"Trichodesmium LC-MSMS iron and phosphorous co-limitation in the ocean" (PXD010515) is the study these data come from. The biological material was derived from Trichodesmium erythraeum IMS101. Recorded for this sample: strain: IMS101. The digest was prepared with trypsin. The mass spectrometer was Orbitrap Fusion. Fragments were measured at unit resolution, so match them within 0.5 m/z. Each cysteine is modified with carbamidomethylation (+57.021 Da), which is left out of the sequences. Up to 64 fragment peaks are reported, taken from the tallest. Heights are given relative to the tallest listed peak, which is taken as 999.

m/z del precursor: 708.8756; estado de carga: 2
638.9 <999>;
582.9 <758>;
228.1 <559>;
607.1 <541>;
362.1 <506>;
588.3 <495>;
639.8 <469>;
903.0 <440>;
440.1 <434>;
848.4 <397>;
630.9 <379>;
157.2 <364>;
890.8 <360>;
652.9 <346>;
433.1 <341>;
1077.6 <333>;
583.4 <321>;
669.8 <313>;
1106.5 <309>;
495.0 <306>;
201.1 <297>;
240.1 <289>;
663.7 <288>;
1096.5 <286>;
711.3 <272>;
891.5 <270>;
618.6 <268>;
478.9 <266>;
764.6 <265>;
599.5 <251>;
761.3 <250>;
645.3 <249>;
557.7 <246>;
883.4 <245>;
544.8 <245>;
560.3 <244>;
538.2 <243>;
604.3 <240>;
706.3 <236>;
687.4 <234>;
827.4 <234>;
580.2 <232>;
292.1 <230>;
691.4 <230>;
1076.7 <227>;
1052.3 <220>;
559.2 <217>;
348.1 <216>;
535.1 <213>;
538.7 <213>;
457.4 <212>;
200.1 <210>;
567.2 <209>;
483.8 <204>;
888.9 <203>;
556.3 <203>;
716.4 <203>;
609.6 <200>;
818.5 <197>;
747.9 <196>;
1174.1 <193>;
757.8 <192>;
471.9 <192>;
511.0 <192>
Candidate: LNLNNSANTISQK, 90%
PTMs: none | Formula: C58H101N19O22 | Theoretical neutral mass: 1415.7369 Da | Explained intensity: 13% | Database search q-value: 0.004 | From protein: Uncharacterized protein (Tery_3277, Q10ZD5) | Observed mass: 1415.737 Da | Residues the ladder does not order: L1-N2, A7-I10, S11-K13
What each peak is: 200.1 a2 | 228.1 b2 | 362.1 y3 | 538.7 y10^2 | 559.2 y5-NH3 | 761.3 y7 | 848.4 y8 | 1076.7 y10